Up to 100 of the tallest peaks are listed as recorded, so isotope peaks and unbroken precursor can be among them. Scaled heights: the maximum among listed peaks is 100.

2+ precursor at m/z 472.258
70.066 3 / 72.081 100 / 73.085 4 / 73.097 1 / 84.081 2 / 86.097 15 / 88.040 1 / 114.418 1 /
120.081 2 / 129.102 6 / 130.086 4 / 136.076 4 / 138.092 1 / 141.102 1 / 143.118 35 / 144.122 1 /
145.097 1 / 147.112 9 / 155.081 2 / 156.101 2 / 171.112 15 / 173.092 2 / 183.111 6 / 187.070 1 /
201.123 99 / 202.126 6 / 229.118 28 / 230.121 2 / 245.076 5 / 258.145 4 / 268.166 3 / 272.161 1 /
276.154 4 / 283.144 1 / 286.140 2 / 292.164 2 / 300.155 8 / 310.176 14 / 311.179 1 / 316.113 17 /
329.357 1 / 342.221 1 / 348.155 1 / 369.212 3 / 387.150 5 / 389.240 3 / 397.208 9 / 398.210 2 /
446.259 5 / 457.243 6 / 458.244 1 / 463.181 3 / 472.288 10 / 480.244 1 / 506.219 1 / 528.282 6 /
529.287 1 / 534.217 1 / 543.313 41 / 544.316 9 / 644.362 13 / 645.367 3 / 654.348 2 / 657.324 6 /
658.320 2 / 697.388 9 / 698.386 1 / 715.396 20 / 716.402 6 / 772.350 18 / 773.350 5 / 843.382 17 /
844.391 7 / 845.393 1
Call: DLATPGLEK, almost certain, 99%
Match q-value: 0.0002
Annotated peaks: {"70.066": "Imm-P", "84.081": "Imm-K-NH3", "86.097": "Imm-L/I", "88.040": "a1", "129.102": "y1-H2O", "130.086": "y1-NH3", "145.097": "internal AT-CO", "147.112": "y1", "155.081": "internal PG", "173.092": "internal AT", "201.123": "a2", "202.126": "a2 13C", "229.118": "b2", "230.121": "b2 13C", "258.145": "y2-H2O", "268.166": "internal PGL", "272.161": "y5²⁺", "276.154": "y2", "300.155": "b3", "369.212": "internal TPGL", "389.240": "y3", "397.208": "internal PGLE", "398.210": "internal PGLE 13C", "446.259": "y4", "480.244": "b5-H2O", "543.313": "y5", "544.316": "y5 13C", "644.362": "y6", "645.367": "y6 13C", "697.388": "y7-H2O", "698.386": "y7-H2O 13C", "715.396": "y7", "716.402": "y7 13C"}
Probably mixed in: VADEAFYK, 2+, precursor 471.73. Ions: b2 171.112, b3 286.140, y2 310.176, y3 457.243, y4 528.282, y5 657.324, y6 772.350, y7 843.382

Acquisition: The study's record names Macaca mulatta and Rattus norvegicus. Sample conditions: material: dorsolateral prefrontal cortex; time: 7 years of age; age group: young; extract: heat-stable fraction, total lysate (unenriched). Protein cleavage by trypsin. Instrument | Q Exactive.